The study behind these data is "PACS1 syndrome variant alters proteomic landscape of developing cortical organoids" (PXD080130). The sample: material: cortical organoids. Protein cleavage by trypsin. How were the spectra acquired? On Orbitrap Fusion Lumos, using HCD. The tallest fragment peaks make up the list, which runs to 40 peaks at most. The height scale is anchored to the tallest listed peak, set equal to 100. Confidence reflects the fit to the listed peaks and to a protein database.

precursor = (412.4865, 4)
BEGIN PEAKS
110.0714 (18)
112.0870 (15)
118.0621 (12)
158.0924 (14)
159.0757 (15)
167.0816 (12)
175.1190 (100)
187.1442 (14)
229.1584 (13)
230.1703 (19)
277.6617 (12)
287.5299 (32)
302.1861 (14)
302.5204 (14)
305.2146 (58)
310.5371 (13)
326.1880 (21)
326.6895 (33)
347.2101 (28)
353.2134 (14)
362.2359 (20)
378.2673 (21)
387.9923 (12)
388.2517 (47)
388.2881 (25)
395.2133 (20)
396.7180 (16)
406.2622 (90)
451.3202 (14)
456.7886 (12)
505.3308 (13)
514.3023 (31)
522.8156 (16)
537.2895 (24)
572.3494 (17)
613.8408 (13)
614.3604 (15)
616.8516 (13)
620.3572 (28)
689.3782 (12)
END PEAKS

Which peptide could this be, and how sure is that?
(tmtpro)-TVDS(ph)PK(tmtpro)RR - confident

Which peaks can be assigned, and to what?
immonium R-NH3 (112.0870) | y1-NH3 (158.0924) | y1 (175.1190) | y4^3 (287.5299) | intact tag (305.2146) | a1 (378.2673) | precursor-H3PO4^4 (387.9923) | b1 (406.2622) | b2 (505.3308) | y6-H3PO4^2 (522.8156) | y7-H3PO4^2 (572.3494) | b3 (620.3572) | b4-H3PO4 (689.3782)

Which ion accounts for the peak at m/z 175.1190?
Ion: y1. m/z: 175.1190. Corresponds to the last residue (R), charge 1+.

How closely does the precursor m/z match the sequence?
The calculated m/z is 412.4863, so the error is +0.4 ppm.